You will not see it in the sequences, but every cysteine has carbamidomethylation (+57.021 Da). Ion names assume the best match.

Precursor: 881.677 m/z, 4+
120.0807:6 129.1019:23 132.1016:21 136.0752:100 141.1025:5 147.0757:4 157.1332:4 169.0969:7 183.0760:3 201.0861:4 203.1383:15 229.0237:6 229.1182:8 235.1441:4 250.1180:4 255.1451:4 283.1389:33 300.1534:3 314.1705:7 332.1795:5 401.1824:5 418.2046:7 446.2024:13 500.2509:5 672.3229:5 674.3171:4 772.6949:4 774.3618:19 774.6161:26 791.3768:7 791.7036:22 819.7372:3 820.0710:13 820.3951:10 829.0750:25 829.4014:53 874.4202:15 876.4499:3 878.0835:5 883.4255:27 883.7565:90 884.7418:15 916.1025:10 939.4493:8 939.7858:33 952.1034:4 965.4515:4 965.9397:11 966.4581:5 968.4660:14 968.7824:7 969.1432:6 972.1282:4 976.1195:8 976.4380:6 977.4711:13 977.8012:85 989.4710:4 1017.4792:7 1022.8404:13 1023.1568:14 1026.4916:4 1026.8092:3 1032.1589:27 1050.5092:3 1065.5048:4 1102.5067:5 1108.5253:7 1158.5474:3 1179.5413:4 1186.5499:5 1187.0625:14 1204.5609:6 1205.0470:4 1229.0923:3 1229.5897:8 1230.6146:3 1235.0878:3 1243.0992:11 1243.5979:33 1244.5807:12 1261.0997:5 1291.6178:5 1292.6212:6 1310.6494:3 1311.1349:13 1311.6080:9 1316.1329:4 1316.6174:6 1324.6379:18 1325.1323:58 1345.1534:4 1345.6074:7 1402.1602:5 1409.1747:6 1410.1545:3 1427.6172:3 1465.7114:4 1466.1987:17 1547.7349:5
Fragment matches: imm. Y = 136.0752; internal-PAN = 283.1389; b23+++ = 883.4255; b22+++ = 829.0750; y1 = 132.1016; b23++ = 1324.6379; y2 = 203.1383; b26+++ = 977.4711; internal-YPAN = 446.2024; b22++ = 1243.0992; b25+++ = 939.4493; b21+++ = 791.3768; y3-H2O = 314.1705; b7++ = 401.1824; y3 = 332.1795; b21++ = 1186.5499; b6 = 672.3229; y22-NH3++ = 1261.0997; b3-H2O++ = 141.1025; b16++ = 965.4515; internal-PANYVE = 674.3171; b26++ = 1465.7114; b23-NH3++ = 1316.1329; y8 = 876.4499
Possible sequences:
1. KLGEEDEQGWCRGRLDSGQLGLYPANYVEAI	fairly confident, 90%
Modified residues: only the fixed ones; Formula: C153H235N43O51S; Calculated monoisotopic mass: 3522.6838 Da; Matched intensity: 28%; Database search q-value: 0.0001; Observed mass: 3522.679 Da

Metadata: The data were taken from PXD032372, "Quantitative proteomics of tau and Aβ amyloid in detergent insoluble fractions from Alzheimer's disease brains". Origin (species): Homo sapiens. Enzyme: Lys-N. Instrument used: Orbitrap Eclipse. Fragmentation used: HCD.